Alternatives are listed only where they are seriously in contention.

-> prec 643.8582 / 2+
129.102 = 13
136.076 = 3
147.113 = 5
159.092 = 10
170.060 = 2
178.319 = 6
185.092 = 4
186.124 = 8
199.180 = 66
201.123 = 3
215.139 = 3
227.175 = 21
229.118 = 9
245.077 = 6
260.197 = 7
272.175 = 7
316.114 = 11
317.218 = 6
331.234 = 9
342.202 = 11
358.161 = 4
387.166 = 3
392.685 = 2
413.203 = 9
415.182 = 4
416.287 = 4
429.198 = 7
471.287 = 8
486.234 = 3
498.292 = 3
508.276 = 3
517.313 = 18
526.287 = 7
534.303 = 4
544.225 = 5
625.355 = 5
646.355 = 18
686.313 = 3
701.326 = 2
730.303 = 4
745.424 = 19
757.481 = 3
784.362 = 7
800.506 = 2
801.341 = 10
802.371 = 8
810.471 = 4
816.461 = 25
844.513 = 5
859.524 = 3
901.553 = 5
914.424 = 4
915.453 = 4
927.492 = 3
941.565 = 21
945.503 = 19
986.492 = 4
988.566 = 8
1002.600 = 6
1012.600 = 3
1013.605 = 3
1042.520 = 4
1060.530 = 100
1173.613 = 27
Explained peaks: 147.113 is y(1) | 260.197 is y(2) | 331.234 is y(3) | 517.313 is y(4) | 646.355 is y(5) | 745.424 is y(6) | 816.461 is y(7) | 945.503 is y(8) | 1060.530 is y(9) | 1173.613 is y(10) | 227.175 is b(2) | 342.202 is b(3) | 129.102 is y(1)-H2O | 927.492 is y(8)-H2O | 1042.520 is y(9)-H2O | 199.180 is a(2) | 201.123 is int. LD-CO | 229.118 is int. LD | 245.077 is int. DE | 316.114 is int. DEA | 358.161 is int. LDE | 387.166 is int. EWA | 415.182 is int. DEAV | 429.198 is int. LDEA | 486.234 is int. AVEW | 159.092 is immonium W
Putative peptide: ILDEAVEWALK (high, 90%)
Precursor error: +7.8 ppm | Explained intensity: 68% | Backbone bonds with an ion: 10 of 10 | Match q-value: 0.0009

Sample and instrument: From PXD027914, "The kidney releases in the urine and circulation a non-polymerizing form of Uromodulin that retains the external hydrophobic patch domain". The sample: organism: Homo sapiens; method: Orbitrap Fusion Lumos, trypsin digest, EThcD. The proteins were cleaved with trypsin. Fragmentation was carried out by HCD.